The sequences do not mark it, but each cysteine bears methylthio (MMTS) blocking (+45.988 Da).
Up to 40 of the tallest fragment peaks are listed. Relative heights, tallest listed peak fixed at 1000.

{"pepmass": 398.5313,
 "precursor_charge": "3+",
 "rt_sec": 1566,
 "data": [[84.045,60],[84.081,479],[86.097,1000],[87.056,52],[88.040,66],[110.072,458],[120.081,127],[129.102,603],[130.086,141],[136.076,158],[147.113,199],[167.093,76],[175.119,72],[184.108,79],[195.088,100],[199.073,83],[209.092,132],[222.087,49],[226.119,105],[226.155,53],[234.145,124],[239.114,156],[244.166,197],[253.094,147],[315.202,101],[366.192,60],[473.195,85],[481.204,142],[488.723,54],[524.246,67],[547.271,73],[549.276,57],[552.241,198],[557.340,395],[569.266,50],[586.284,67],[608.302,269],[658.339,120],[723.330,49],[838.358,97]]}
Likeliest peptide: INKDDPNYSK (0.99)
Calculated mass: 1192.5724 Da; Precursor mass error: -0.3 ppm; Matched intensity: 51%; Bonds covered: 5 of 9; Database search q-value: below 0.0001; Protein match: PAB1-binding protein 1 (PBP1, P53297); Species: Saccharomyces cerevisiae; Order not shown by the fragments: I1-K3, P6-Y8
Peak assignments: K-NH3 immonium 84.081 | L/I immonium 86.097 | N immonium 87.056 | D immonium 88.040 | y1-H2O 129.102 | y1-NH3 130.086 | Y immonium 136.076 | y1 147.113 | y2 234.145 | b9^2 524.246 | b5 586.284 | y5 608.302 | y6 723.330 | y7 838.358

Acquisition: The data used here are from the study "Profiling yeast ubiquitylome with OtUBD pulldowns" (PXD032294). The specimen is from Saccharomyces cerevisiae. Recorded for this sample: material: whole cell lysate, affinity pulldown eluate; medium: YPD; time: mid-exponential phase. Proteins were subjected to digestion with trypsin. These spectra were measured on Q Exactive.